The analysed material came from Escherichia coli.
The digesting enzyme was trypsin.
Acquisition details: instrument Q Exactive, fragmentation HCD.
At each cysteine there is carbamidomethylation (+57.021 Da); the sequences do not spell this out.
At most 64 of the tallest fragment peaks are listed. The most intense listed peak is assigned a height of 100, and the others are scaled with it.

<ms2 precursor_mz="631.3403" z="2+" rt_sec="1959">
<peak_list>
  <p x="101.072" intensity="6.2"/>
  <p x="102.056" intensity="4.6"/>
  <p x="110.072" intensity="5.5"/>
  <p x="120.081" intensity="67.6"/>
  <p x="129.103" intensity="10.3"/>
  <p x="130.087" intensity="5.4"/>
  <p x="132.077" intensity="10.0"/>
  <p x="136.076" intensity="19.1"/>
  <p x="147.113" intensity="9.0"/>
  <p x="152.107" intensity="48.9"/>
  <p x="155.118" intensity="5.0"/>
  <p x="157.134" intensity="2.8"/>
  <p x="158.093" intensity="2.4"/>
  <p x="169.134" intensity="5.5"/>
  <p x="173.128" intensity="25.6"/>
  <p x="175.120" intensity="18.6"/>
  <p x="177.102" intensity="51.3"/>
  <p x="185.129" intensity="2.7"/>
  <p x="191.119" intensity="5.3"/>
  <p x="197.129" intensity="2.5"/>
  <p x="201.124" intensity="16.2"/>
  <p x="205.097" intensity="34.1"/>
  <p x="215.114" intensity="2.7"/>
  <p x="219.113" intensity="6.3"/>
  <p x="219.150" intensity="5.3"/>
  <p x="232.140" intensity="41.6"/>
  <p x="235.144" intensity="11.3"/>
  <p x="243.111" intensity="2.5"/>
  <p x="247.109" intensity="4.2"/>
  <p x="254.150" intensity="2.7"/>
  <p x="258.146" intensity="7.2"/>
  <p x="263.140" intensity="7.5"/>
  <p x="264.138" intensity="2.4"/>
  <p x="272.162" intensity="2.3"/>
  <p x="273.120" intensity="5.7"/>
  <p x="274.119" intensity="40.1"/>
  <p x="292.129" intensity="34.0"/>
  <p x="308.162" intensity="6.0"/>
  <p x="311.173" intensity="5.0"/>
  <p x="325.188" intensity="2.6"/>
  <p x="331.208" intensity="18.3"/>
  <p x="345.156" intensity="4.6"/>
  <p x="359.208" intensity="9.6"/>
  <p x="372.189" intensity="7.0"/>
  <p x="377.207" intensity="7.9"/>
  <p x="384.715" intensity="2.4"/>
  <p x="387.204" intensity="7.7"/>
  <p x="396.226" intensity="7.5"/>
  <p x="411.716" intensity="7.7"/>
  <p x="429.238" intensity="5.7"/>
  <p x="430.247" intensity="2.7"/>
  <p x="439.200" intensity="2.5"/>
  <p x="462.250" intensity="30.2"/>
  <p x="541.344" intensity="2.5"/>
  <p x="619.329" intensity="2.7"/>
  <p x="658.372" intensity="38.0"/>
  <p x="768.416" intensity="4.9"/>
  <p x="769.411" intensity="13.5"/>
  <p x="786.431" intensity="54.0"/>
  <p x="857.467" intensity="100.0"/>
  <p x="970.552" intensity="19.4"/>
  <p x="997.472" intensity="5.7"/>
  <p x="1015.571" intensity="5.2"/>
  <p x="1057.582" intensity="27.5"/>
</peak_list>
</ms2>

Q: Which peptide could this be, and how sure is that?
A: GFSLAQK(cr)MVGR [almost certain, 99%]

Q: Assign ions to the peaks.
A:
ion	m/z
imm(Q)	101.07
imm(F)	120.08
int LA-CO	157.13
y(1)-NH3+	158.09
int SL-CO	173.13
y(1)+	175.12
a(2)+	177.10
int LA	185.13
int SL	201.12
b(2)+	205.10
y(2)-NH3+	215.11
y(2)+	232.14
int SLA-H2O	254.15
int SLA	272.16
b(3)-H2O+	274.12
b(3)+	292.13
int QK(cr)	325.19
y(3)+	331.21
b(4)-H2O+	387.20
int AQK(cr)	396.23
y(7)++	429.24
y(4)+	462.25
y(5)+	658.37
y(6)-NH3+	769.41
y(6)+	786.43
y(7)+	857.47
y(8)+	970.55
y(9)+	1057.58

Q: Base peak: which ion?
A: m/z 857.467 = y(7)+; the last 7 residues (AQKMVGR), charge 1+.